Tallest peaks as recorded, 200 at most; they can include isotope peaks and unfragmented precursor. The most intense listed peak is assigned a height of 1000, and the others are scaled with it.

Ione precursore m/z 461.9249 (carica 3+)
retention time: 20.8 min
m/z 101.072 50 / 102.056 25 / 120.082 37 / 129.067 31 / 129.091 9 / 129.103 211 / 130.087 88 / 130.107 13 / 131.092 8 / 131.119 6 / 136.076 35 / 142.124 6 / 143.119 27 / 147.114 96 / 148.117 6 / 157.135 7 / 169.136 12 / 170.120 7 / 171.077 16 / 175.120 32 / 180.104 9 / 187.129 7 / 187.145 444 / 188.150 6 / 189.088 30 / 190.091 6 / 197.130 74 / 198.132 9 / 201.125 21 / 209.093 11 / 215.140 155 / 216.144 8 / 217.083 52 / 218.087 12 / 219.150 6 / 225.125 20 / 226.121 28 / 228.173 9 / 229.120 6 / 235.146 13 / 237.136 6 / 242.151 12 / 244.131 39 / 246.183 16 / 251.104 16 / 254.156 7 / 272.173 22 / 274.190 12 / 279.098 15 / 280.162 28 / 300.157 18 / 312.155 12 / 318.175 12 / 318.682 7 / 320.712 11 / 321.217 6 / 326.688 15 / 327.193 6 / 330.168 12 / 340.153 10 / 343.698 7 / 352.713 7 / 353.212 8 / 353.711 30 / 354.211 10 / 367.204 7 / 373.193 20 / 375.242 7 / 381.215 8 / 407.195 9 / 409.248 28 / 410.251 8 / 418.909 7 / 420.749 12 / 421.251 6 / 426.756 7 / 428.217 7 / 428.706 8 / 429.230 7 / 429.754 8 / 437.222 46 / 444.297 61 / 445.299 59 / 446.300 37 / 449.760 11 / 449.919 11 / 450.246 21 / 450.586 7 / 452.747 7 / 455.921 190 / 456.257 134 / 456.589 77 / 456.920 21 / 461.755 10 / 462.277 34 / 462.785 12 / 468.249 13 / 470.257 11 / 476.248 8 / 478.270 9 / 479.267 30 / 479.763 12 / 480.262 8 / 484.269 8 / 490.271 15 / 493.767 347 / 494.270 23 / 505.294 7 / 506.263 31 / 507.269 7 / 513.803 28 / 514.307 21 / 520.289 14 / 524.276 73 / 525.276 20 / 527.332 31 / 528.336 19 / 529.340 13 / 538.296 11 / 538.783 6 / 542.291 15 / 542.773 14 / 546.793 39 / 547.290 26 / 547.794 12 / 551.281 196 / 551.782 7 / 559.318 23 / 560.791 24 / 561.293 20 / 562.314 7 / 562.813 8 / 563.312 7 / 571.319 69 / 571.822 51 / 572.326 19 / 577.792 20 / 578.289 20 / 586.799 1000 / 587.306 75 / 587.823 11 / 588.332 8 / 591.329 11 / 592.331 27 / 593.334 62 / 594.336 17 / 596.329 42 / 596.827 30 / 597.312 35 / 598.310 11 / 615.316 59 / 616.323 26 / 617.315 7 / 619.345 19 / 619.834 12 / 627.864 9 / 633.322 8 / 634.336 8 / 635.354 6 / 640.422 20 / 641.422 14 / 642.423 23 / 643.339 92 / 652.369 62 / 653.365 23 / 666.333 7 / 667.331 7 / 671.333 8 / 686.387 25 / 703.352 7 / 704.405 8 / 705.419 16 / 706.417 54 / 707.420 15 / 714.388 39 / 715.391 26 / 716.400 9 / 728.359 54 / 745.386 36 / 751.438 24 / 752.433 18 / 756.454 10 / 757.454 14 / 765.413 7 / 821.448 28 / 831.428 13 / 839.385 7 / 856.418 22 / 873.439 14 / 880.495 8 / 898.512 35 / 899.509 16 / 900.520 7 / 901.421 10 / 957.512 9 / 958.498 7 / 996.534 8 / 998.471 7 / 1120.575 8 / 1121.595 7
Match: EIDKFVKDYVK (99%)
Modified residues: none | Chemical formula: C65H102N14O19 | Theoretical neutral mass: 1382.7446 Da | Protein match: Cytochrome C (C3Y92_08220, A0A4P6HKQ0) | Precursor neutral mass: 1382.753 Da
Fragment annotation: a1 = 102.056 | F immonium = 120.082 | y1-H2O = 129.103 | y1-NH3 = 130.087 | y1-H2O+i = 130.107 | y1-NH3+i = 131.092 | Y immonium = 136.076 | y1 = 147.114 | y1+i = 148.117 | a2 = 215.140 | a2+i = 216.144 | b2-H2O = 225.125 | y2-H2O = 228.173 | y2 = 246.183 | y5-NH3(2+) = 318.175 | y5(2+) = 326.688 | y5(2+)+i = 327.193 | a3 = 330.168 | b3-H2O = 340.153 | internal KFV = 375.242 | y9(3+) = 381.215 | internal KDY = 407.195 | y3 = 409.248 | y3+i = 410.251 | y10(3+) = 418.909 | y7(2+) = 449.760 | p-H2O(3+) = 455.921 | p-H2O(3+)+i = 456.257 | p-H2O(3+)+2i = 456.589 | p-H2O(3+)+3i = 456.920 | b4-H2O = 468.249 | internal DKFV = 490.271 | y8-NH3(2+) = 505.294 | y4-H2O = 506.263 | y4-H2O+i = 507.269 | y8(2+) = 513.803 | y8(2+)+i = 514.307 | y4 = 524.276 | y4+i = 525.276 | b9-H2O(2+) = 560.791 | b9-H2O(2+)+i = 561.293 | y9-H2O(2+) = 562.314 | y9-NH3(2+) = 562.813 | y9-NH3(2+)+i = 563.312 | y9(2+) = 571.319 | y9(2+)+i = 571.822 | y9(2+)+2i = 572.326 | b5-H2O = 615.316 | b5-H2O+i = 616.323 | y10-NH3(2+) = 619.345 | y10(2+) = 627.864 | b5 = 633.322 | y5-NH3 = 635.354 | y5 = 652.369 | b6-H2O = 714.388 | b6-H2O+i = 715.391 | b6-H2O+2i = 716.400 | y6 = 751.438 | y7-H2O = 880.495 | y7 = 898.512 | y7+i = 899.509 | y7+2i = 900.520 | b8-H2O = 957.512 | b8-NH3 = 958.498 | b9-H2O = 1120.575

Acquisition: Sample conditions: material: cells; genotype: wild type; treatment: electron donor: ethanol; dose: 20 mM; medium: sulfate basal medium with cobalt and vitamin B12; time: mid-exponential phase. Digestion enzyme: trypsin. Acquired on Orbitrap Exploris 480 with HCD.